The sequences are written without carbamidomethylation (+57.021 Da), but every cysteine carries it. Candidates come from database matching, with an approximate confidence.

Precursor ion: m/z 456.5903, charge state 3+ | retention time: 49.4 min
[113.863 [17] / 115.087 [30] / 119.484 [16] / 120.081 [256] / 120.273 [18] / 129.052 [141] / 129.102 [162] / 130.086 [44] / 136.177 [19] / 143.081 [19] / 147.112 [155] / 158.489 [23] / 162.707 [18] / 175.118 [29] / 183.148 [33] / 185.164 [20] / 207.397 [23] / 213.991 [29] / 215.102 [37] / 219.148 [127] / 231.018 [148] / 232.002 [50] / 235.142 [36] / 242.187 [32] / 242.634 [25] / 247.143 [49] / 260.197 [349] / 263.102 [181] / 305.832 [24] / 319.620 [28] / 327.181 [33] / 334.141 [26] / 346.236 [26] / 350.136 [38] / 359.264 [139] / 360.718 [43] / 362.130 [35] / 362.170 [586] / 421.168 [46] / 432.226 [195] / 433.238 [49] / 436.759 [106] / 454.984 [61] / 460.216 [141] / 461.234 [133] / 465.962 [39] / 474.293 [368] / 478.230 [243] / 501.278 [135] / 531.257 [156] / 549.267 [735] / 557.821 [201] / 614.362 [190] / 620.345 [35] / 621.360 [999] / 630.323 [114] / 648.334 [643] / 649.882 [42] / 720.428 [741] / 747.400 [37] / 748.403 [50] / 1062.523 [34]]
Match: KSFDAVVFDVLK
Conf.: 99%
Modified residues: none | Elemental formula: C65H102N14O18 | Monoisotopic mass: 1366.7497 Da | Matched intensity: 77% | Protein: Ras-specific guanine nucleotide-releasing factor RalGPS2 (RALGPS2, Q86X27) | Location: 36-47 | Organism: Homo sapiens | Stretches of unproven order: K1-D4
Ions assigned: 147.112 is y1 | 260.197 is y2 | 359.264 is y3 | 474.293 is y4 | 621.360 is y5 | 720.428 is y6 | 360.718 is y6²⁺ | 478.230 is b4 | 549.267 is b5 | 648.334 is b6 | 747.400 is b7 | 129.102 is y1-H2O | 130.086 is y1-NH3 | 242.187 is y2-H2O | 436.759 is y8-H2O²⁺ | 460.216 is b4-H2O | 531.257 is b5-H2O | 630.323 is b6-H2O | 215.102 is internal DV | 219.148 is internal VF-CO | 247.143 is internal VF | 263.102 is internal FD | 334.141 is internal FDA | 350.136 is internal SFD | 362.170 is internal VFD | 421.168 is internal SFDA | 120.081 is immonium F

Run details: Sample source (organism): Homo sapiens. Protein cleavage by trypsin. Fragmentation used: HCD.